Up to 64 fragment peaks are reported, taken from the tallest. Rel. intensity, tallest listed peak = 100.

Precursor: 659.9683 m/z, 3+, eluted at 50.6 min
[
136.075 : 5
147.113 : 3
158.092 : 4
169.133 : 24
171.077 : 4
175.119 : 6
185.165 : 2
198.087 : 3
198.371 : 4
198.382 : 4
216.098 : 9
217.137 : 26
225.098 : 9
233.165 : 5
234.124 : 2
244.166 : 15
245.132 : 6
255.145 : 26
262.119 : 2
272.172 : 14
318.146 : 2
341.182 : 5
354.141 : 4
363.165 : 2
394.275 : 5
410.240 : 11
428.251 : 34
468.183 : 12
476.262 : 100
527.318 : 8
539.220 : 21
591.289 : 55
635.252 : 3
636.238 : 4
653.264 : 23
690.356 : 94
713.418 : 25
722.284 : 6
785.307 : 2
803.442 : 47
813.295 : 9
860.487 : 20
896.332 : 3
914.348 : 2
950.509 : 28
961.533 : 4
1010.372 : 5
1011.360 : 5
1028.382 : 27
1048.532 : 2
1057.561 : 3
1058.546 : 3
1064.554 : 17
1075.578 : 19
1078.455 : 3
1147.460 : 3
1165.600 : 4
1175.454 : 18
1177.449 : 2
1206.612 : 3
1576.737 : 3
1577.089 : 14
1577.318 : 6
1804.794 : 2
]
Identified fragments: 175.119 -> y1; 272.172 -> y2; 476.262 -> y4; 591.289 -> y5; 690.356 -> y6; 803.442 -> y7; 950.509 -> y8; 1064.554 -> y9; 1165.600 -> y10; 225.098 -> b2; 354.141 -> b3; 468.183 -> b4; 539.220 -> b5; 653.264 -> b6; 813.295 -> b7; 914.348 -> b8; 1028.382 -> b9; 1175.454 -> b10; 158.092 -> y1-NH3; 255.145 -> y2-NH3; 635.252 -> b6-H2O; 636.238 -> b6-NH3; 896.332 -> b8-H2O; 1010.372 -> b9-H2O; 1011.360 -> b9-NH3; 1147.460 -> a10; 198.087 -> int. TN-H2O; 216.098 -> int. TN; 234.124 -> int. NF-CO; 262.119 -> int. NF; 363.165 -> int. TNF
Shortlist:
1. HSENANC(cam)TNFLVDGFPR [very high]
Modified residues: carbamidomethylation on C7
Calculated mass: 1976.8799 Da
Matched intensity: 67%
Cleavages seen: 14 of 16
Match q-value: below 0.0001
Neutral mass: 1976.883 Da
Order not shown by the fragments: H1-S2, G14-F15
Probable co-eluting peptide: IMNTFSVVPSPK, charge 2, m/z 660.36; its peaks: 147.113 -> y1; 244.166 -> y2; 245.132 -> b2; 428.251 -> y4; 527.318 -> y5; 713.418 -> y7; 860.487 -> y8; 961.533 -> y9; 1075.578 -> y10; 1206.612 -> y11

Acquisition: Biological source: Schistosoma mansoni. Sample details: material: esophageal fragment; time: adult, 45 days after mouse infection. The protease here was trypsin.